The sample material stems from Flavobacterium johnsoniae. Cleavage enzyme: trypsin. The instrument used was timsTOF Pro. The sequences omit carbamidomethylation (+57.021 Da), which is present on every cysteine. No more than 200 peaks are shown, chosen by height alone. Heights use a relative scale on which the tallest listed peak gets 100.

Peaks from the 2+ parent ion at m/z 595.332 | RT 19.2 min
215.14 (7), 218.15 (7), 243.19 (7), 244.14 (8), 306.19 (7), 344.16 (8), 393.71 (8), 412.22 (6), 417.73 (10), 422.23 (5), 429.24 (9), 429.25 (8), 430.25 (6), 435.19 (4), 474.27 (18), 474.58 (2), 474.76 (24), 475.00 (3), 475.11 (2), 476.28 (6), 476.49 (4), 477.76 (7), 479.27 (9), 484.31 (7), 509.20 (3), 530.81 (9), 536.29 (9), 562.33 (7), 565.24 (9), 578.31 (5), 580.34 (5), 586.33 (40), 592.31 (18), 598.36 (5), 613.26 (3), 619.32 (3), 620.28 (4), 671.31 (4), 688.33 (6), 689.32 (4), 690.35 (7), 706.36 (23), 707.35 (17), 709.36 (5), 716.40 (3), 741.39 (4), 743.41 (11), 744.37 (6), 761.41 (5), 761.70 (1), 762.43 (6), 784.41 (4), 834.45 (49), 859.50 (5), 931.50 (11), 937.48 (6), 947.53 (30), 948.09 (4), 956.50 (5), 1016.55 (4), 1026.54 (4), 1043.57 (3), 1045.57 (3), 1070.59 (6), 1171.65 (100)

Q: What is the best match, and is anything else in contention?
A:
  EILKNYPNAK (0.99)

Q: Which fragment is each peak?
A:
a2 215.14
y2 218.15
y4-NH3 412.22
y7 2+ 417.73
y4 429.24
y8 2+ 474.27
b8-H2O 2+ 477.76
b4 484.31
y9 2+ 530.81
b5-H2O 580.34
precursor-H2O 2+ 586.33
y5 592.31
b5 598.36
y6-NH3 689.32
y6 706.36
b6-H2O 743.41
b6 761.41
y7 834.45
y8 947.53
b9-NH3 1026.54
b9 1043.57

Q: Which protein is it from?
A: Thrombospondin type 3 repeat-containing protein (SAMN05444388_10561, A0A1M5NM96), residues 643 to 652 (shared; other genes: 3).

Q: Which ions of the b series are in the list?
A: b4, b5, b6 and b9.

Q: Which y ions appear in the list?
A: y2, y4, y5, y6, y7, y8 and y9.

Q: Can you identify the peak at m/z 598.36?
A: The peak at m/z 598.36 is assigned to b5, which represents the first 5 residues (EILKN), charge 1+.